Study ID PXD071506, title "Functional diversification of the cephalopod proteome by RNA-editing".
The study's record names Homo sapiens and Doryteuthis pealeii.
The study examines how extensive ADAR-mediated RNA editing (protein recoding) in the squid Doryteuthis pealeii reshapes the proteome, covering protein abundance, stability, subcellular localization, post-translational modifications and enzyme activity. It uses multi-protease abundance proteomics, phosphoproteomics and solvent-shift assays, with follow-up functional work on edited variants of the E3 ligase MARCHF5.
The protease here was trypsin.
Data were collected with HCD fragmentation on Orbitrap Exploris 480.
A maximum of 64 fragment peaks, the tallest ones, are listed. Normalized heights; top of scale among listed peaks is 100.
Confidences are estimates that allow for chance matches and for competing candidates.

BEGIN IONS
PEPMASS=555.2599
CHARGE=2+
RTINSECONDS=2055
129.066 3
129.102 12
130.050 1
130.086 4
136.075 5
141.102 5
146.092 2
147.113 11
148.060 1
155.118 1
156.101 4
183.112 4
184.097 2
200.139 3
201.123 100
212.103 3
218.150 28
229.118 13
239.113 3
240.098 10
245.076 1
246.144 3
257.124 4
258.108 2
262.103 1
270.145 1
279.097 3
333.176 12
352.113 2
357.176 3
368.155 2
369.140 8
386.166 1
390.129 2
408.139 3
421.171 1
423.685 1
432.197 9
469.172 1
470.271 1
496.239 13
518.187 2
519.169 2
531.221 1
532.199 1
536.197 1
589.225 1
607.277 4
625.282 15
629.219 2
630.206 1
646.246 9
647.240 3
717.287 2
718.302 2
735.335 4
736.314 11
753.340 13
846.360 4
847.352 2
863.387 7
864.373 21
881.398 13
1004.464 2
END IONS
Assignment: DIQQEYDAK
Confidence: 99%
Mods: none | Backbone bonds with an ion: 7 of 8 | Observed mass: 1108.505 Da | Residues whose order the peaks leave open: D1-I2
Peaks accounted for: 129.102 (y1-H2O), 130.086 (y1-NH3), 136.075 (Y immonium), 147.113 (y1), 200.139 (y2-H2O), 201.123 (a2), 218.150 (y2), 229.118 (b2), 240.098 (int QE-H2O), 257.124 (int QQ), 258.108 (int QE), 279.097 (int YD), 333.176 (y3), 357.176 (b3), 368.155 (int QQE-H2O), 386.166 (int QQE), 390.129 (int EYD-H2O), 408.139 (int EYD), 421.171 (int QEY), 432.197 (y7-H2O 2+), 496.239 (y4), 536.197 (int QEYD), 607.277 (y5-H2O), 625.282 (y5), 735.335 (y6-H2O), 736.314 (y6-NH3), 753.340 (y6), 863.387 (y7-H2O), 864.373 (y7-NH3), 881.398 (y7)